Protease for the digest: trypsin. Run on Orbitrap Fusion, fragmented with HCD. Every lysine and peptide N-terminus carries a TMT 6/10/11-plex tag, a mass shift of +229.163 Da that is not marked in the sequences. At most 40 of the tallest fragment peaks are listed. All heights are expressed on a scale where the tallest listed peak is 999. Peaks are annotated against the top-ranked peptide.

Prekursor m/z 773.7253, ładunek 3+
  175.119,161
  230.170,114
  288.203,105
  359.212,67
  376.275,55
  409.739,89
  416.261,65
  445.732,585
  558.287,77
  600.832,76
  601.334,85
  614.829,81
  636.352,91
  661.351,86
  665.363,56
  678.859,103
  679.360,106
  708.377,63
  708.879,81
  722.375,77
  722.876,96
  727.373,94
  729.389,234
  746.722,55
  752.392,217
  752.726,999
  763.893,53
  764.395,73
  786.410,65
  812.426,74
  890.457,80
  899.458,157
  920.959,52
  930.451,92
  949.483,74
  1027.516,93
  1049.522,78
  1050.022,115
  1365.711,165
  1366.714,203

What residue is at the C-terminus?
Arginine, written R.

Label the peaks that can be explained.
175.119 -> y1; 230.170 -> whole tag; 288.203 -> y2; 359.212 -> b1; 416.261 -> y3; 445.732 -> b5++; 558.287 -> b8++; 614.829 -> b9++; 661.351 -> b3-NH3; 678.859 -> b10++; 679.360 -> b10++ iso1; 722.375 -> b11++; 722.876 -> b11++ iso1; 729.389 -> y6; 752.392 -> precursor-CH4SO+++; 812.426 -> y7-CH4SO; 890.457 -> b5; 899.458 -> y8-CH4SO; 930.451 -> b6-NH3; 1027.516 -> y9-CH4SO; 1365.711 -> y13-CH4SO; 1366.714 -> y13-CH4SO iso1

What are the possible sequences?
EYRPDGPALQSM(ox)PSEQIR
Confidence in the match: near certain, 99%

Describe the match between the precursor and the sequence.
That is an error of +0.6 ppm, since the calculated m/z is 773.7249.

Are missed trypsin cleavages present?
It has none.

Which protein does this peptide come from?
Eukaryotic translation initiation factor 3 subunit A (eIF3a, Q9VN25), residues 506 to 523.